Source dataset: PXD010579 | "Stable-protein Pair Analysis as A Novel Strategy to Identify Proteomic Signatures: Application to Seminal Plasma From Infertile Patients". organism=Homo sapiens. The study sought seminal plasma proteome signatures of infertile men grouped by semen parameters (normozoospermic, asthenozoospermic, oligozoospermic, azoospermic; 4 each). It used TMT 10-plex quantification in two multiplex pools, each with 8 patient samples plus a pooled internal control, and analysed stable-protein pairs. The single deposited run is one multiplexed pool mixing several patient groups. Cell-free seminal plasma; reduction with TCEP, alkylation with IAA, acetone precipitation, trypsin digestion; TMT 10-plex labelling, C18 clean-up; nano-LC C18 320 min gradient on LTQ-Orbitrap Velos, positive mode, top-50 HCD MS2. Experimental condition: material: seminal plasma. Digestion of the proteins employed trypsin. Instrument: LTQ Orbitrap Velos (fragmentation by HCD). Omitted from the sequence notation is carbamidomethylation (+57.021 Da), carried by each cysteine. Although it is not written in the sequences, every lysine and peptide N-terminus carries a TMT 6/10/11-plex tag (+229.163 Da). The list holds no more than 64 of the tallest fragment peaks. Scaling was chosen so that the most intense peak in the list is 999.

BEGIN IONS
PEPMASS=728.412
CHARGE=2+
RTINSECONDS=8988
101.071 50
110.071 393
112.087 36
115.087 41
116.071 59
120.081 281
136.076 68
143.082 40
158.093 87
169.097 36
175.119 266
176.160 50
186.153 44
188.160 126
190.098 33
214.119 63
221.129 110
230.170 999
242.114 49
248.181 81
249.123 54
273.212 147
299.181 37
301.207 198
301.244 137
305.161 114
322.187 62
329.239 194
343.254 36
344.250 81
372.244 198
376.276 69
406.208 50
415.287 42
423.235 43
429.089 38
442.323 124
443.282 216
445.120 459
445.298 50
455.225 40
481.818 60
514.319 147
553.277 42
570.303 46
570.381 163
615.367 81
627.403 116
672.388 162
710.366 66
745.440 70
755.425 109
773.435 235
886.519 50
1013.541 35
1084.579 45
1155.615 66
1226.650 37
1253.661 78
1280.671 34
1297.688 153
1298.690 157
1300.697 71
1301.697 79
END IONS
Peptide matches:
  AAAATGTIFTFR [0.99]
Molecular formula: C64[13C]4H107N16[15N]O18 | Calculated monoisotopic mass: 1454.8085 Da | Intensity explained: 54% | Bond coverage: 11 of 11 | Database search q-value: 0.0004 | Protein: Plasma serine protease inhibitor (SERPINA5, P05154) | Protein positions: 362-373 | Protein's organism: Homo sapiens | Neutral mass: 1454.809 Da | Order taken from the database: none
Annotated peaks: 230.170 cleaved tag; 120.081 Imm-F; 175.119 y1; 773.435 b7; 443.282 b3; 372.244 b2; 301.207 b1; 672.388 b6; 273.212 a1; 514.319 b4; 305.161 y2-NH3; 755.425 b7-H2O; 158.093 y1-NH3; 344.250 a2; 615.367 b5; 745.440 a7; 1155.615 y11; 214.119 int(AAA); 322.187 y2; 886.519 b8; 406.208 y3-NH3; 570.303 y4; 1084.579 y10; 423.235 y3; 553.277 y4-NH3; 415.287 a3; 112.087 Imm-R-NH3; 1013.541 y9